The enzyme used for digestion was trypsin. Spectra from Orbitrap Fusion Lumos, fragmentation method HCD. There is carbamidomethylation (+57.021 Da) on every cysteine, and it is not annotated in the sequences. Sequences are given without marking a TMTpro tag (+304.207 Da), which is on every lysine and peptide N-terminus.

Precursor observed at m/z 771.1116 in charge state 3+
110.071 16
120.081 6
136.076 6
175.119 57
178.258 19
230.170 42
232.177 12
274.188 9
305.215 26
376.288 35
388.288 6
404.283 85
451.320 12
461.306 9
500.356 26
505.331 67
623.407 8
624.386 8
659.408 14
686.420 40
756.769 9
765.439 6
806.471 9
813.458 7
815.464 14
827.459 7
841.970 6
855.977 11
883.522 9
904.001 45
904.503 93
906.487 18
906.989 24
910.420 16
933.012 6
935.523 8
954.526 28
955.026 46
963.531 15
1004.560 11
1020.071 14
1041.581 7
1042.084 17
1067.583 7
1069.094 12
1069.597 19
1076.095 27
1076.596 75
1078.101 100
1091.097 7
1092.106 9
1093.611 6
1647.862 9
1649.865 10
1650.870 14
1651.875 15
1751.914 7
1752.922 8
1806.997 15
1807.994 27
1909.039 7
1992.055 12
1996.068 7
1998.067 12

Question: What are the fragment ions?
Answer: y1+ +R = 175.119 | y2+ +V = 274.188 | y4+ +LL = 500.356 | y6+ +GE = 686.420 | y7+ +E = 815.464 | y8++ +K = 624.386 | y13+ = 1806.997 | y13++ = 904.001 | y14++ +T = 954.526 | b1+ +V = 404.283 | b2+ +T = 505.331 | b4+ +PG = 659.408 | b5+ +F = 806.471 | b6+ +E = 935.523 | b9++ +EKE = 813.458 | b10++ +G = 841.970 | b11++ +E = 906.487 | a1+ = 376.288 | prec-NH3+++ = 765.439 | F immonium = 120.081 | intact tag = 305.215 | y13++ 13C = 904.503 | b11++ 13C = 906.989 | y14++ 13C = 955.026 | y13+ 13C = 1807.994

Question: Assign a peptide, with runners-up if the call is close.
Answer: VTPGFEEKEGELLVR
Match probability: 99%